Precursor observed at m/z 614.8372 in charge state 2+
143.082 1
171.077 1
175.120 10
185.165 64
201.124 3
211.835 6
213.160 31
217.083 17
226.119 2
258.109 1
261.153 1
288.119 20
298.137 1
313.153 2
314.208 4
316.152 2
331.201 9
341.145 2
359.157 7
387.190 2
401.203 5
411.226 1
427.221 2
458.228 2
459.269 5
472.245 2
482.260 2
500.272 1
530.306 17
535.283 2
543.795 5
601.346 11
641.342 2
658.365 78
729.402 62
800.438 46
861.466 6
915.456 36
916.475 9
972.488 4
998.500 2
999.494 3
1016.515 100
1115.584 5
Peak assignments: 175.12 y(1)+ +R | 459.27 y(4)+ +QGV | 530.31 y(5)+ +A | 601.35 y(6)+ +A | 658.37 y(7)+ +G | 729.40 y(8)+ +A | 800.44 y(9)+ +A | 1016.52 y(11)+ +TD | 1115.58 y(12)+ +V | 213.16 b(2)+ +LV | 314.21 b(3)+ +T | 500.27 b(5)+ +DA | 641.34 y(7)-NH3+ | 998.50 y(11)-H2O+ | 999.49 y(11)-NH3+ | 411.23 b(4)-H2O+ | 482.26 b(5)-H2O+ | 185.17 a(2)+ | 143.08 internal AA | 201.12 internal VT | 217.08 internal TD | 258.11 internal DAA | 288.12 internal TDA | 316.15 internal VTD | 359.16 internal TDAA | 387.19 internal VTDA
Suggested sequence: LVTDAAGAAQGVR (0.99)
Modifications: none | Theoretical neutral mass: 1227.6571 Da | Precursor error: +2.2 ppm | Intensity explained: 84% | Cleavages seen: 10 of 12 | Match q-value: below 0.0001 | Source protein: Accessory factor UbiK family protein (BruAb1_1516, Q57BZ0) | Residues: 15-27 | Taxon: Brucella abortus | Observed mass: 1227.660 Da | Residues whose order the peaks leave open: Q10-V12

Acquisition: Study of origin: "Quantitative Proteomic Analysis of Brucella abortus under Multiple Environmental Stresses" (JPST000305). Source species: Brucella abortus. Conditions of this sample: strain: 104-M; material: cells. The proteins underwent trypsin digestion. MS used: Q Exactive.